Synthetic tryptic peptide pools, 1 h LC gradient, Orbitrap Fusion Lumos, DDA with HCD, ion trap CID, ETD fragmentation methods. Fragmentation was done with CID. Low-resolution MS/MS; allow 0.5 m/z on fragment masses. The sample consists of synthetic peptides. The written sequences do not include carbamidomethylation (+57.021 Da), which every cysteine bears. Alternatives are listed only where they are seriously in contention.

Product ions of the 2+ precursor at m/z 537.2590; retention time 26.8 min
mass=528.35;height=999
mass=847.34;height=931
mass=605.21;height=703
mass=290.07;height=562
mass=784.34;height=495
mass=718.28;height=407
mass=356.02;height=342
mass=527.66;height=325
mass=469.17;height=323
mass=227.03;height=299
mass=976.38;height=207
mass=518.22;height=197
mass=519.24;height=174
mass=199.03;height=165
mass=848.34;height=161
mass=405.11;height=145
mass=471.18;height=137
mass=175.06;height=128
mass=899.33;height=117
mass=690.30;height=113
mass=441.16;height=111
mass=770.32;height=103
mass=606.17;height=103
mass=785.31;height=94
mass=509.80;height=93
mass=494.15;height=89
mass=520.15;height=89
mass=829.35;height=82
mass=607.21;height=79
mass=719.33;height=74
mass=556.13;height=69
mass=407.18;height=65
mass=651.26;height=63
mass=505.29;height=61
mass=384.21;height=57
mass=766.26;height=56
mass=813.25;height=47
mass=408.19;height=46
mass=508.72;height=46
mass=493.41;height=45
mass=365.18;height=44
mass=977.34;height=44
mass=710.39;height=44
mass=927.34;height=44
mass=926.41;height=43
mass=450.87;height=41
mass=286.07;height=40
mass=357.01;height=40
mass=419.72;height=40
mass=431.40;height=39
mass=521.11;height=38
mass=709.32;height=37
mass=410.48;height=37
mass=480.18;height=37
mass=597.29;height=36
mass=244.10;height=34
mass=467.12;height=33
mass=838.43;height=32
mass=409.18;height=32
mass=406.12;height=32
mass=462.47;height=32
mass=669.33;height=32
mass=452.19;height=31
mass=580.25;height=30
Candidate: PEELSLDDR
Posterior probability: 99%
Next best: none in contention
Modified residues: none
Elemental formula: C44H72N12O19
Theoretical neutral mass: 1072.5037 Da
Precursor mass error: -0.2 ppm
Matched intensity: 75%
Cleavages seen: 8 of 8
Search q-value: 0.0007
Cleavage: one end was not made by the enzyme
Fragment ions: [(528.35, "precursor-H2O(2+)"), (847.34, "y7"), (605.21, "y5"), (290.07, "y2"), (784.34, "b7"), (718.28, "y6"), (356.02, "b3"), (469.17, "b4"), (227.03, "b2"), (976.38, "y8"), (518.22, "y4"), (199.03, "a2"), (848.34, "y7+i"), (405.11, "y3"), (175.06, "y1"), (899.33, "b8"), (441.16, "a4"), (606.17, "y5+i"), (785.31, "b7+i"), (829.35, "y7-H2O"), (719.33, "y6+i"), (556.13, "b5"), (651.26, "b6-H2O"), (766.26, "b7-H2O"), (977.34, "y8+i"), (357.01, "b3+i"), (406.12, "y3+i"), (669.33, "b6")]